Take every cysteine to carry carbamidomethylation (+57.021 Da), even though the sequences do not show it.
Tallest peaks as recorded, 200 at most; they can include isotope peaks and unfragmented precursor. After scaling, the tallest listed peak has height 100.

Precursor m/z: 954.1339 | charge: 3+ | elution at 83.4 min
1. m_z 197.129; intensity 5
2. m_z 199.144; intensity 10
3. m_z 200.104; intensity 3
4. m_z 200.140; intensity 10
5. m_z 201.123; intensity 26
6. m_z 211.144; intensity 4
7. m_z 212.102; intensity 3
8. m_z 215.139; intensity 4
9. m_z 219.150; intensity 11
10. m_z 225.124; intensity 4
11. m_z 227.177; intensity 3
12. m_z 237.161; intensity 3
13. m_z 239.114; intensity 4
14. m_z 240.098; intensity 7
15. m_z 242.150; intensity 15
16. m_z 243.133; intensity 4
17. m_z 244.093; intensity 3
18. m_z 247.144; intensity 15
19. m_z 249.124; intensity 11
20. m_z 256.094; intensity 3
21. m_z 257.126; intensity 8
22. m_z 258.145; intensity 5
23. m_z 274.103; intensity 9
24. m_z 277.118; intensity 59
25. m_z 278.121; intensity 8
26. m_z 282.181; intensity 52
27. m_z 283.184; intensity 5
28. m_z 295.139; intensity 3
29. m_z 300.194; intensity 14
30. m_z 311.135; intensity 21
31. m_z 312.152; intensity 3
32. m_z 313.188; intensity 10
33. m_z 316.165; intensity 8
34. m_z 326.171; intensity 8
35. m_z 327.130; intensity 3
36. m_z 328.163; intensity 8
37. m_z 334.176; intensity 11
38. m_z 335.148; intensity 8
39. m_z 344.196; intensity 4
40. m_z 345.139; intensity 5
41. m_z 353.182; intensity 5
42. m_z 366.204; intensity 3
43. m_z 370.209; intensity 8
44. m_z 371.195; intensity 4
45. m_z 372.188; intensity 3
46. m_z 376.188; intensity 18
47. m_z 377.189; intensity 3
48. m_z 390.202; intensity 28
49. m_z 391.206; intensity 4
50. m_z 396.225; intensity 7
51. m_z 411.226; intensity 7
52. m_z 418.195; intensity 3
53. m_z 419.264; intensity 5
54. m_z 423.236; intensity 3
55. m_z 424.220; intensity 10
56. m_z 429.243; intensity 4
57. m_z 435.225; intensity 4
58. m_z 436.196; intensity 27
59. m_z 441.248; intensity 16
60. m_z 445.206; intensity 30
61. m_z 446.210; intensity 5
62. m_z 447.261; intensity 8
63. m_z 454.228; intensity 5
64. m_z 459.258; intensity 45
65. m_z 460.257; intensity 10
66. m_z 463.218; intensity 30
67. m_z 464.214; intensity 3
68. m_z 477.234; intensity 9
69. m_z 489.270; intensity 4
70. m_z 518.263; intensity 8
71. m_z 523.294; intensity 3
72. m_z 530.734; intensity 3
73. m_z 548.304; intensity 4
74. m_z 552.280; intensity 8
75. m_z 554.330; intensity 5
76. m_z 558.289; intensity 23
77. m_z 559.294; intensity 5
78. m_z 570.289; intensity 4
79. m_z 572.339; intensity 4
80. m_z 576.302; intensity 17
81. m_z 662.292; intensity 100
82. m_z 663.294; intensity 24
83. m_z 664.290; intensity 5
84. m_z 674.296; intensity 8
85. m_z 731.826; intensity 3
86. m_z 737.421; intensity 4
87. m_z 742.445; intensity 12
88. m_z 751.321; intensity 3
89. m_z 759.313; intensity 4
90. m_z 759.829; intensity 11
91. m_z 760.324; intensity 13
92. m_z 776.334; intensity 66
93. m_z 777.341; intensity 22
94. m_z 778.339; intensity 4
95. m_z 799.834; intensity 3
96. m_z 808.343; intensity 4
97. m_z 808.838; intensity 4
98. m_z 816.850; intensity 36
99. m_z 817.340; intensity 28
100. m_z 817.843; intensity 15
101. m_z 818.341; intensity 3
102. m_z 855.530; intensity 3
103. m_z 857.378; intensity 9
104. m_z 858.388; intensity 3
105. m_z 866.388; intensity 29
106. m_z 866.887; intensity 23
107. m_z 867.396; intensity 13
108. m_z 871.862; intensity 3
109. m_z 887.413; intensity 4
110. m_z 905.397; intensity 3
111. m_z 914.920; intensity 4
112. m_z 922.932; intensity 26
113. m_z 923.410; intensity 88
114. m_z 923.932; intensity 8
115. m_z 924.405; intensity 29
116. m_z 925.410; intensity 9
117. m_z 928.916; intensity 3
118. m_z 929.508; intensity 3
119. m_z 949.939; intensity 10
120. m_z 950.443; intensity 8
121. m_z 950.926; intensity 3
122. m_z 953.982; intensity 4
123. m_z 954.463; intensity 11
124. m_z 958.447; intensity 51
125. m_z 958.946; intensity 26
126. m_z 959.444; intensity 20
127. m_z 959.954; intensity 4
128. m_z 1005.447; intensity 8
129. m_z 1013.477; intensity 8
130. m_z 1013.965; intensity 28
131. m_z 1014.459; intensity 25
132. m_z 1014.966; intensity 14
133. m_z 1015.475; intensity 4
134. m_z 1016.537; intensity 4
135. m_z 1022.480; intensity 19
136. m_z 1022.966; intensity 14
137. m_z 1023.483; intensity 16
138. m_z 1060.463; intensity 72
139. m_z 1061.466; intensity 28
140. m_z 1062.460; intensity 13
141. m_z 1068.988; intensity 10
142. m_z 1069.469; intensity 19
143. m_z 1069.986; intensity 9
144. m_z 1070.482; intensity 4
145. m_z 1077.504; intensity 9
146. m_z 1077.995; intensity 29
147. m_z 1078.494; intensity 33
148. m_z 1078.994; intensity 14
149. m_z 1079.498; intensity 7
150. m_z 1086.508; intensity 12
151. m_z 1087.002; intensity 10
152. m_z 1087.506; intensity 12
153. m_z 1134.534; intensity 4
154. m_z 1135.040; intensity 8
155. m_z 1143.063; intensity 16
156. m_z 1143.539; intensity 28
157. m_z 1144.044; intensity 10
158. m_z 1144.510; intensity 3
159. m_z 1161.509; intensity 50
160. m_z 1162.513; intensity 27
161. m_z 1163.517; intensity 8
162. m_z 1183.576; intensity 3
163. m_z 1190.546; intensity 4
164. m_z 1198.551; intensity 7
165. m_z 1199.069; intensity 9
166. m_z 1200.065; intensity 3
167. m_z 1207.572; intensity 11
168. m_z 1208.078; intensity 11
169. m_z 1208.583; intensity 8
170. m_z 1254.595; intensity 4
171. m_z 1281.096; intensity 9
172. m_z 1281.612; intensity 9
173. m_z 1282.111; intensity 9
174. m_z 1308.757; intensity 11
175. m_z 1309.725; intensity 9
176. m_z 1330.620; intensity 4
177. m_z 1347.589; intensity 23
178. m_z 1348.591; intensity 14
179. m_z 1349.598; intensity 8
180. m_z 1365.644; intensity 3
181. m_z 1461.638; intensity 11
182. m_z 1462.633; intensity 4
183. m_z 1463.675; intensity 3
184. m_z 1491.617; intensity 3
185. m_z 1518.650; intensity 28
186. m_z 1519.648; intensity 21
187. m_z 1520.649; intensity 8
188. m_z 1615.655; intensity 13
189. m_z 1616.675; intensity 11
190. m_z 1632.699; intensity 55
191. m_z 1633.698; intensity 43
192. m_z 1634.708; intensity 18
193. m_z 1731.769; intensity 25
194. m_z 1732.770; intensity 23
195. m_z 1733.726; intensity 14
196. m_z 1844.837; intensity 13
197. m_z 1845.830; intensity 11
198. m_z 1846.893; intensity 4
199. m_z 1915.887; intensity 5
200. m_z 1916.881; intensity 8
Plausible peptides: {"ISVFELQQALVNGNWTHFNPETCR": "almost certain, 99%"}
Modifications: only the fixed ones | Chemical formula: C127H190N36O38S | Calculated mass: 2859.3762 Da | Error: +1.3 ppm | Cleavages seen: 20 of 23 | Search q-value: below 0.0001 | Source protein: EF-hand domain-containing protein (DPMN_069916, A0A9D4BVA5) | Position in protein: 75-98 | Species: Dreissena polymorpha | Measured neutral mass: 2859.380 Da
Peak identities: internal-QA = 200.10; b2 = 201.12; internal-NP = 212.10; internal-EL-CO = 215.14; internal-VF-CO = 219.15; internal-EL-H2O = 225.12; internal-TH = 239.11; internal-LQ = 242.15; internal-EL = 243.13; internal-VF = 247.14; internal-FE-CO = 249.12; internal-QQ = 257.13; internal-FE = 277.12; internal-FE isotope = 278.12; b3-H2O = 282.18; b3-H2O isotope = 283.18; b3 = 300.19; internal-QAL = 313.19; internal-SVF-H2O = 316.17; internal-QQA = 328.16; internal-SVF = 334.18; y2 = 335.15; internal-ELQ-H2O = 353.18; internal-LQQ = 370.21; internal-ELQ = 371.20; internal-VFE = 376.19; internal-VFE isotope = 377.19; internal-FEL = 390.20; internal-FEL isotope = 391.21; a4 = 419.26; b4-H2O = 429.24; y3 = 436.20; internal-LQQA = 441.25; b4 = 447.26; internal-SVFE = 463.22; internal-VFEL = 489.27; internal-FELQ = 518.26; y8++ = 530.73; a5 = 548.30; b5-H2O = 558.29; b5-H2O isotope = 559.29; b5 = 576.30; y5 = 662.29; y5 isotope = 663.29; y10++ = 674.30; y12-NH3++ = 751.32; y6-NH3 = 759.31; y12++ = 759.83; y12++ isotope = 760.32; y6 = 776.33; y6 isotope = 777.34; y6 2nd isotope = 778.34; y13-NH3++ = 808.34; y13-NH3++ isotope = 808.84; y13++ = 816.85; y14-H2O++ = 857.38; y14++ = 866.39; y14++ isotope = 866.89; y14++ 2nd isotope = 867.40; y7-H2O = 905.40; y15++ = 922.93; y7 = 923.41; y16-NH3++ = 949.94; y16-NH3++ isotope = 950.44; y16++ = 958.45; y16++ isotope = 958.95; y16++ 2nd isotope = 959.44; y16++ 3rd isotope = 959.95; y17-H2O++ = 1013.48; y17-NH3++ = 1013.97; y17-NH3++ isotope = 1014.46; y17-NH3++ 2nd isotope = 1014.97; y17-NH3++ 3rd isotope = 1015.48; b9 = 1016.54; y17++ = 1022.48; y8 = 1060.46; y8 isotope = 1061.47; y8 2nd isotope = 1062.46; y18-H2O++ = 1077.50; y18-NH3++ = 1078.00; y18-NH3++ isotope = 1078.49; y18-NH3++ 2nd isotope = 1078.99; y18-NH3++ 3rd isotope = 1079.50; y18++ = 1086.51; y18++ isotope = 1087.00; y18++ 2nd isotope = 1087.51; y19-NH3++ = 1134.53; y19-NH3++ isotope = 1135.04; y19++ = 1143.06; y9 = 1161.51; y9 isotope = 1162.51; y9 2nd isotope = 1163.52; y20-H2O++ = 1198.55; y20-NH3++ = 1199.07; y20++ = 1207.57; y20++ isotope = 1208.08; y20++ 2nd isotope = 1208.58; y21++ = 1281.10; y22++ = 1330.62; y10 = 1347.59; y10 isotope = 1348.59; y10 2nd isotope = 1349.60; y23-NH3++ = 1365.64; y11 = 1461.64; y11 isotope = 1462.63; y12 = 1518.65; y12 isotope = 1519.65; y12 2nd isotope = 1520.65; y13-NH3 = 1615.66; y13 = 1632.70; y13 isotope = 1633.70; y13 2nd isotope = 1634.71; y14 = 1731.77; y14 isotope = 1732.77; y15 = 1844.84; y15 isotope = 1845.83; y16 = 1915.89; y16 isotope = 1916.88

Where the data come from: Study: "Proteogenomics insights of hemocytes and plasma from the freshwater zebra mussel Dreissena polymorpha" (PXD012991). Organism of origin: Dreissena polymorpha. Proteogenomic study of zebra mussel hemolymph combining RNA-seq-derived protein databases with shotgun proteomics to discover immune proteins in hemocytes and plasma. Four hemolymph-derived protein samples were analysed. The enzyme used for digestion was trypsin. Tandem mass spectra were obtained on Q Exactive.